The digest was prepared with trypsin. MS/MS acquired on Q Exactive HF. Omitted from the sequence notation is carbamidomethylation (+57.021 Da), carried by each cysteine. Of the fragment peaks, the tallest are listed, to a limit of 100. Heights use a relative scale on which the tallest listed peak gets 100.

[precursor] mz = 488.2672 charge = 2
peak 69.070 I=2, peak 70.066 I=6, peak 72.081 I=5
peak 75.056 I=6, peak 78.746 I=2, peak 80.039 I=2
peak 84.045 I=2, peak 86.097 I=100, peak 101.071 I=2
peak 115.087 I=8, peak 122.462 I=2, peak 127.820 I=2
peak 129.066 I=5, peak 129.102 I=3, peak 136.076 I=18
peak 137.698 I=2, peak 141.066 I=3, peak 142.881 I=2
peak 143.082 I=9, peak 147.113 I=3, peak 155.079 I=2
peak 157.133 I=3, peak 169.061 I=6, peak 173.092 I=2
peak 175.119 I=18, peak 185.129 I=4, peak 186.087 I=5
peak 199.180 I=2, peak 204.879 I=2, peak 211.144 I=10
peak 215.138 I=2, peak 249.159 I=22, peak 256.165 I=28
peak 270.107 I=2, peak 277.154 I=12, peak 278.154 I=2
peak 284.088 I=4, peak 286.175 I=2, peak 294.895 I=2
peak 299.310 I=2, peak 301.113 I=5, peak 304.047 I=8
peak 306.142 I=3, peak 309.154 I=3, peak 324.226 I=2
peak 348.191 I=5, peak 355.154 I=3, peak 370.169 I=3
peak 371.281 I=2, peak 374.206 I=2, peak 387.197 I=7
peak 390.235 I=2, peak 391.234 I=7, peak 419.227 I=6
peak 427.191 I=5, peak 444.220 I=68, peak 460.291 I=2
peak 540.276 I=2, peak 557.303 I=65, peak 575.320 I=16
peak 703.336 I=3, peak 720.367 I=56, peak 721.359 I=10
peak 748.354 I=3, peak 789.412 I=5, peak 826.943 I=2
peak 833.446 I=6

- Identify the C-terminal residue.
  Arginine, written R.

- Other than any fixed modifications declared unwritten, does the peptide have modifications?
  Nope.

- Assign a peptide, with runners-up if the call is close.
  AAIYIGPDR (prob. 99%)

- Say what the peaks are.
  70.066 imm P, 86.097 imm L/I, 115.087 a_2, 136.076 imm Y, 143.082 b_2, 157.133 AI-CO internal, 175.119 y_1, 185.129 AI internal, 249.159 IY-CO internal, 256.165 b_3, 270.107 GPD internal, 277.154 IY internal, 348.191 AIY internal, 370.169 y_3-NH3, 387.197 y_3, 390.235 IYI internal, 391.234 a_4, 419.227 b_4, 427.191 y_4-NH3, 444.220 y_4, 540.276 y_5-NH3, 557.303 y_5, 703.336 y_6-NH3, 720.367 y_6, 833.446 y_7

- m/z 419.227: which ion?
  That peak, m/z 419.227, is b_4: the first 4 residues (AAIY), charge 1+.